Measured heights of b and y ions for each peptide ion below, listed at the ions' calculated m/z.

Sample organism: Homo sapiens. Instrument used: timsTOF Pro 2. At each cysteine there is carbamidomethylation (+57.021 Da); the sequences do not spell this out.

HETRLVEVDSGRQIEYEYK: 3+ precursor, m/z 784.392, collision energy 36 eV
(310.176, 100) <y2>;
(482.764, 62) <b8^2>;
(602.282, 42) <y4>;
(636.815, 70) <y10^2>;
(808.384, 70) <y13^2>;
(844.409, 49) <y6>;
(865.453, 75) <b7>;
(875.448, 50) <b15^2>;
(1021.500, 88) <b17^2>;
(1043.034, 82) <y17^2>;
(1079.548, 44) <b9>;
(1103.032, 49) <b18^2>

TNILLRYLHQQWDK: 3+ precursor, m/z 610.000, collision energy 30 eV
(216.098, 27) <b2>;
(329.182, 24) <b3>;
(356.229, 27) <b6^2>;
(421.201, 41) <y6^2>;
(442.266, 19) <b4>;
(448.219, 31) <y3>;
(477.743, 33) <y7^2>;
(559.275, 26) <y8^2>;
(562.832, 20) <b9^2>;
(576.278, 23) <y4>;
(626.862, 29) <b10^2>;
(637.325, 39) <y9^2>;
(690.891, 39) <b11^2>;
(693.867, 44) <y10^2>;
(704.336, 44) <y5>;
(750.410, 100) <y11^2>;
(783.931, 19) <b12^2>;
(806.952, 76) <y12^2>;
(841.395, 23) <y6>;
(841.444, 21) <b13^2>;
(863.973, 21) <y13^2>;
(874.515, 16) <b7>;
(954.479, 2) <y7>;
(987.599, 14) <b8>;
(1124.657, 20) <b9>

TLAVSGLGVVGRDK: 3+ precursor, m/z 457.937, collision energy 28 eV
(365.714, 38) <y7^2>;
(422.256, 32) <y8^2>;
(450.767, 49) <y9^2>;
(475.262, 27) <y4>;
(494.283, 35) <y10^2>;
(529.298, 15) <b6>;
(543.817, 18) <y11^2>;
(574.331, 60) <y5>;
(579.336, 44) <y12^2>;
(673.399, 30) <y6>;
(730.421, 100) <y7>;
(843.505, 19) <y8>;
(900.526, 20) <y9>;
(987.558, 42) <y10>

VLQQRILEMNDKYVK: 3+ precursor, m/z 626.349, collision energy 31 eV
(341.218, 62) <b3>;
(369.735, 86) <b6^2>;
(409.245, 30) <y3>;
(469.277, 36) <b4>;
(490.798, 21) <b8^2>;
(537.340, 34) <y4>;
(626.834, 15) <y10^2>;
(704.884, 86) <y11^2>;
(738.462, 26) <b6>;
(766.409, 86) <y6>;
(768.914, 86) <y12^2>;
(816.432, 46) <b13^2>;
(832.943, 100) <y13^2>;
(889.485, 54) <y14^2>;
(1026.492, 31) <y8>;
(1111.629, 6) <b9>;
(1139.577, 13) <y9>

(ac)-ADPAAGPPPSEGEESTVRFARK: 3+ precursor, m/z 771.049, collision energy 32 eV
(326.135, 38) <b3>;
(397.172, 78) <b4>;
(468.209, 59) <b5>;
(525.230, 32) <b6>;
(622.283, 28) <b7>;
(704.863, 36) <y12^2>;
(796.905, 15) <y14^2>;
(845.431, 32) <y15^2>;
(893.958, 72) <y16^2>;
(922.469, 100) <y17^2>;
(957.987, 74) <y18^2>;
(993.506, 27) <y19^2>;
(1032.463, 14) <b11>;
(1042.032, 7) <y20^2>;
(1093.611, 16) <y9>;
(1099.545, 29) <y21^2>

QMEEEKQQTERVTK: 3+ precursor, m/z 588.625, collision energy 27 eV
(452.197, 39) <b7^2>;
(632.373, 35) <y5>;
(647.234, 43) <b5>;
(688.362, 56) <y11^2>;
(733.420, 27) <y6>;
(752.884, 43) <y12^2>;
(809.380, 35) <b13^2>;
(818.404, 100) <y13^2>

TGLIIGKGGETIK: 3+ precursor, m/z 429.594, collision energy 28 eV
(260.197, 27) <y2>;
(272.160, 31) <b3>;
(361.245, 21) <y3>;
(366.716, 28) <y7^2>;
(451.769, 45) <y9^2>;
(490.287, 26) <y4>;
(508.311, 42) <y10^2>;
(547.309, 19) <y5>;
(593.364, 35) <y12^2>;
(604.330, 54) <y6>;
(732.425, 20) <y7>;
(789.446, 100) <y8>;
(797.488, 16) <b9>;
(902.531, 32) <y9>

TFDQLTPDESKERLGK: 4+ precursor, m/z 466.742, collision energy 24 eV
(473.769, 61) <y8^2>;
(492.209, 56) <b4>;
(531.283, 72) <y9^2>;
(579.809, 89) <y10^2>;
(602.362, 39) <y5>;
(605.293, 33) <b5>;
(630.333, 100) <y11^2>;
(686.875, 55) <y12^2>;
(817.489, 19) <y7>;
(946.532, 32) <y8>;
(1061.559, 52) <y9>

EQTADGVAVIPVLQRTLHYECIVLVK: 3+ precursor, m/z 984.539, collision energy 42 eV
(258.108, 79) <b2>;
(359.156, 55) <b3>;
(359.265, 41) <y3>;
(430.193, 41) <b4>;
(458.334, 31) <y4>;
(545.220, 36) <b5>;
(571.418, 15) <y5>;
(580.810, 48) <y9^2>;
(602.242, 26) <b6>;
(701.310, 53) <b7>;
(731.448, 24) <y6>;
(772.347, 51) <b8>;
(829.956, 32) <y13^2>;
(871.416, 68) <b9>;
(886.498, 35) <y14^2>;
(984.500, 57) <b10>;
(984.559, 100) <y16^2>;
(1023.554, 25) <y8>;
(1041.101, 57) <y17^2>;
(1090.635, 42) <y18^2>;
(1111.084, 48) <b20^2>;
(1126.153, 98) <y19^2>;
(1160.613, 14) <y9>;
(1175.688, 41) <y20^2>;
(1180.621, 16) <b12>;
(1204.198, 30) <y21^2>;
(1261.712, 25) <y22^2>;
(1297.230, 52) <y23^2>;
(1347.754, 29) <y24^2>;
(1353.718, 28) <b24^2>;
(1403.252, 29) <b25^2>